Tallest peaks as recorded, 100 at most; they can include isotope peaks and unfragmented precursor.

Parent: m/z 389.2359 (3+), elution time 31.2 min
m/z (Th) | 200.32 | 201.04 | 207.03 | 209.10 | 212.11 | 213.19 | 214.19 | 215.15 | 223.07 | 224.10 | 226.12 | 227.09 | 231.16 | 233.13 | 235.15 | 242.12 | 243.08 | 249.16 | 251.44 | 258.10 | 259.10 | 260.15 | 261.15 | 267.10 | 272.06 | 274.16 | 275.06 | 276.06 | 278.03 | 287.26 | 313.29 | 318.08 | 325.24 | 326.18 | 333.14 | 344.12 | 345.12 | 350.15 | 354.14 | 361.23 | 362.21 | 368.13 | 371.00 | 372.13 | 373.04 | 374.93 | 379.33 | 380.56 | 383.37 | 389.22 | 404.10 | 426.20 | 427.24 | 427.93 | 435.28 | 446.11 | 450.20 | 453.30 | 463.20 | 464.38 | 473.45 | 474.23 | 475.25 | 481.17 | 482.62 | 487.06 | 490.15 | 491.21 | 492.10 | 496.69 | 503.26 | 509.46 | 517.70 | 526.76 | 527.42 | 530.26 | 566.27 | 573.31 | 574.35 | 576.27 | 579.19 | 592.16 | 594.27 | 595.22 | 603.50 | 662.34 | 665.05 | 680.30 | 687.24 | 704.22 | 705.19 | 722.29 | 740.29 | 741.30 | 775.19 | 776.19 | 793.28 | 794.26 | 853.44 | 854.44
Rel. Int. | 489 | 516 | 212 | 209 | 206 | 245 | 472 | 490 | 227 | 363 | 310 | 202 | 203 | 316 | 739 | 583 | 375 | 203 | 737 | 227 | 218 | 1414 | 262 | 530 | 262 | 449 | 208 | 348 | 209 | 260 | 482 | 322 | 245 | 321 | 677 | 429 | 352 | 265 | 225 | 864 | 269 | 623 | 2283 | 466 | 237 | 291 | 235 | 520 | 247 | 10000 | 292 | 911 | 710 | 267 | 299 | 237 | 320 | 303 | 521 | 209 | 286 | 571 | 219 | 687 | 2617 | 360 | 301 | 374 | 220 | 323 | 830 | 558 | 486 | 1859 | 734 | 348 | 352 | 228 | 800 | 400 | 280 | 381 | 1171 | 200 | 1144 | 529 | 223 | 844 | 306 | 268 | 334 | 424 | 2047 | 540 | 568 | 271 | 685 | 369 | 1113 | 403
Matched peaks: y2 +LK 260.15 | y4 +TI 474.23 | y6 +HE 740.29 | y6^2 371.00 | y7 +I 853.44 | y8^2 +Q 491.21 | y9^2 +A 526.76 | b4 426.20 | b7 +HET 793.28 | y4 13C 475.25 | y6 13C 741.30 | b7 13C 794.26 | y7 13C 854.44
Call: LAQIHETILK 99%
Calculated monoisotopic mass: 1164.6867 Da | Backbone bonds with an ion: 7 of 9 | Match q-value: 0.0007 | Protein match: Uncharacterized ABC transporter ATP-binding protein YfiB (yfiB, P54718) | Location: 443-452 | Neutral mass: 1164.686 Da | Order not fixed by the main ion series: H5-E6, L9-K10

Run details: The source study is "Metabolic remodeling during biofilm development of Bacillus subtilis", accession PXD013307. Sample source (organism): Bacillus subtilis subsp. subtilis NCIB 3610 = ATCC 6051 = DSM 10. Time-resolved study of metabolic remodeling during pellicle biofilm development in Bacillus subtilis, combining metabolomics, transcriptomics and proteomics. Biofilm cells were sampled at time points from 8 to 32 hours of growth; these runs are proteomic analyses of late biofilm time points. Experimental condition: strain: NCIB 3610; material: pellicle biofilm cells; time: 32 h. Digestion was done with trypsin. Fragmentation: HCD. Fragments were measured at unit resolution, so match them within 0.5 m/z.